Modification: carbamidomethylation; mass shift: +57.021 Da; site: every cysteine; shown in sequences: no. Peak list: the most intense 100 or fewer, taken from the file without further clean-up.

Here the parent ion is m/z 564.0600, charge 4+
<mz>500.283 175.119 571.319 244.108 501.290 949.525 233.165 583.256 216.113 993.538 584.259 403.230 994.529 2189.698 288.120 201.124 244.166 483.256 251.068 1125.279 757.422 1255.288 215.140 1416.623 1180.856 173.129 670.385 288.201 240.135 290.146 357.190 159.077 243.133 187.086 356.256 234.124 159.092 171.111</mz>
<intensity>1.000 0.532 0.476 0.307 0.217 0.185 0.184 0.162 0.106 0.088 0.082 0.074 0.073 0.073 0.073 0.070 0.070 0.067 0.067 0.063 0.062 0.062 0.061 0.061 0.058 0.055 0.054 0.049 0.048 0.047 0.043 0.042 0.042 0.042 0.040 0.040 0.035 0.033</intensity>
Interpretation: GWLKIDHVTGEIFSVAPLDR
Certainty: very strong, 99%
Competing matches: -
Modified residues: none
Explained intensity: 74%
Protein match: Cadherin-17 (CDH17, Q12864)
Observed mass: 2252.211 Da
Order not fixed by the main ion series: G1-W2, K4-V8, T9-F13
Ion assignments:
- 159.077: int TG
- 159.092: W immonium
- 171.111: int VA
- 173.129: int VT-CO
- 175.119: y1
- 201.124: int VT
- 215.140: int EI-CO
- 216.113: a2
- 243.133: int EI
- 244.108: b2
- 288.120: int TGE
- 290.146: y2
- 357.190: b3
- 403.230: y3
- 483.256: y4-NH3
- 500.283: y4
- 501.290: y4 isotope
- 571.319: y5
- 670.385: y6
- 757.422: y7
- 949.525: b8

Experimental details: Organism(s): Homo sapiens. Protease: trypsin. The data were collected using HCD fragmentation.